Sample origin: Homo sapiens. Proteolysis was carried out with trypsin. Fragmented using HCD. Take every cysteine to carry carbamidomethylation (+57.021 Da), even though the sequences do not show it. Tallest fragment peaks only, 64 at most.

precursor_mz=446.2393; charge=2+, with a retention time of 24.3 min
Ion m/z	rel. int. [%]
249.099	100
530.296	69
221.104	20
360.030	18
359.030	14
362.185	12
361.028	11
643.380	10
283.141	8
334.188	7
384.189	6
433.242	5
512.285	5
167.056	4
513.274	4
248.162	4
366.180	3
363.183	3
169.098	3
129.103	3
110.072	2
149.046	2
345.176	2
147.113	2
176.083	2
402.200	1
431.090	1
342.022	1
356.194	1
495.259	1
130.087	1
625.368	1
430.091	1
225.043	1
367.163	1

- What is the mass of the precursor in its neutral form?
  Applying (m/z − 1.00728) × 2 yields 890.464 Da.

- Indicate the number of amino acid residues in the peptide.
  Its length is 8 residues.

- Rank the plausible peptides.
  [Gln->pyro-Glu]-QHIPANTK
How sure: confident

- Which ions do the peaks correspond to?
  y1 +K 147.11
y2 +T 248.16
y4 +AN 433.24
y5 +P 530.30
y6 +I 643.38
b2 +[Gln->pyro-Glu]-QH 249.10
b3 +I 362.19
y1-H2O 129.10
y1-NH3 130.09
y3-NH3 345.18
y5-H2O 512.29
y5-NH3 513.27
y6-H2O 625.37
a2 221.10
a3 334.19
internal-PA 169.10
internal-PAN 283.14
internal-PANT 384.19
imm. H 110.07

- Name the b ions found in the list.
  b2 and b3.

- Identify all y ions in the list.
  y1, y2, y4, y5 and y6.

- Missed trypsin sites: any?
  None.